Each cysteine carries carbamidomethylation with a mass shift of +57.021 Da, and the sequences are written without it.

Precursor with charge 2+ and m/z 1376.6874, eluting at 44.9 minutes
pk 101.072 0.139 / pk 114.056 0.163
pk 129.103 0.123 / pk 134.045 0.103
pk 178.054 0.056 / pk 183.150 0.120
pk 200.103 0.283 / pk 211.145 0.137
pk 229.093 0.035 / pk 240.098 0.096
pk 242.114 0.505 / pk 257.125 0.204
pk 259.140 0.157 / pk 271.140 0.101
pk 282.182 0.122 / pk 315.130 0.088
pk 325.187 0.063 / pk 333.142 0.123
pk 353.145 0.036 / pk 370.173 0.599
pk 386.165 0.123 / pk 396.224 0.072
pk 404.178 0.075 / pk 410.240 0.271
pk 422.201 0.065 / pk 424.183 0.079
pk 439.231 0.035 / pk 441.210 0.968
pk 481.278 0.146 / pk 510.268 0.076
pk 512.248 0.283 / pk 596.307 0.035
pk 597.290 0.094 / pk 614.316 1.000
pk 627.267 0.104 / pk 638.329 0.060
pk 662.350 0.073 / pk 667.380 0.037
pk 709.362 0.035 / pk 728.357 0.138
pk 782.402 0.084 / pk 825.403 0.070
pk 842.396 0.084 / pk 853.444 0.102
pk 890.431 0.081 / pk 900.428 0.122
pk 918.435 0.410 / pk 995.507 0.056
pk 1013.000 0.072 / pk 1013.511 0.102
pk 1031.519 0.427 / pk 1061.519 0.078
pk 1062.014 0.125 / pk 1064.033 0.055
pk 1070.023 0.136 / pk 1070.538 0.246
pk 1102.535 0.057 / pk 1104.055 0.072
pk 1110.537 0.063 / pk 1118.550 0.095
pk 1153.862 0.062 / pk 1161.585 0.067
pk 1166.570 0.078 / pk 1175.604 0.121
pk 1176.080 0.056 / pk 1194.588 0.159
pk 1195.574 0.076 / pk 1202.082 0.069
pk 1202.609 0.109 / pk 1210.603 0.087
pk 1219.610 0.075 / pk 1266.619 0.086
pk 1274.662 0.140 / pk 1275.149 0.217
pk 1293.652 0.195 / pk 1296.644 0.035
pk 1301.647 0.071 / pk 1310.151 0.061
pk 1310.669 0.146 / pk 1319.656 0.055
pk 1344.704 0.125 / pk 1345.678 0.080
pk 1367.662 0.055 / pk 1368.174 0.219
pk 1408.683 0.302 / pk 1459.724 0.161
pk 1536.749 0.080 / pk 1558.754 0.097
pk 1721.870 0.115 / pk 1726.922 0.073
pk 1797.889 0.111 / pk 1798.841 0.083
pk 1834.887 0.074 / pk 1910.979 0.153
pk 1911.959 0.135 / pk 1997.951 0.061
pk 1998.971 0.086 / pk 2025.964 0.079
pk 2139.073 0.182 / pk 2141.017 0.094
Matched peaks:
101.072,immonium Q
114.056,b1
134.045,y1
183.150,internal PL-CO
200.103,internal QA
211.145,internal PL
229.093,internal NN
242.114,b2
257.125,internal QQ
271.140,internal QAA
282.182,internal PLA
315.130,y3-H2O
325.187,internal NPL
333.142,y3
353.145,b3-NH3
370.173,b3
386.165,y4-H2O
396.224,internal NPLA
404.178,y4
410.240,internal PLAQ
424.183,b4-NH3
439.231,internal INNP
441.210,b4
481.278,internal PLAQA
512.248,b5
596.307,y6-H2O
597.290,y6-NH3
614.316,y6
627.267,b6
728.357,y7
842.396,y8
890.431,b15-H2O++
900.428,b8-H2O
918.435,b8
1013.000,b17++
1013.511,b9-H2O
1031.519,b9
1061.519,b18-NH3++
1062.014,b18-NH3++ isotope
1070.023,b18++
1102.535,y10
1118.550,b19++
1166.570,b20-NH3++
1194.588,b10
1202.082,b21-NH3++
1210.603,b21++
1274.662,b22++
1293.652,b11
1301.647,b23-NH3++
1310.151,b23++
1344.704,y12
1367.662,prec-H2O++
1368.174,prec-NH3++
1408.683,b12
1459.724,y13
1536.749,b13
1721.870,y15
1797.889,b15
1910.979,b16
2139.073,b18
Proposed sequence: [Acetyl]-AQQAADKYLYVDKNFINNPLAQAD, 99%
Chemical formula: C123H186N32O40
Calculated mass: 2751.3504 Da
Bonds covered: 22 of 23
From protein: Myosin-9 (MYH9, P35579)
Residues: 2-25
Protein's organism: Homo sapiens
Order taken from the database: K7-Y8

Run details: Species: Homo sapiens. Spectra were acquired by HCD fragmentation.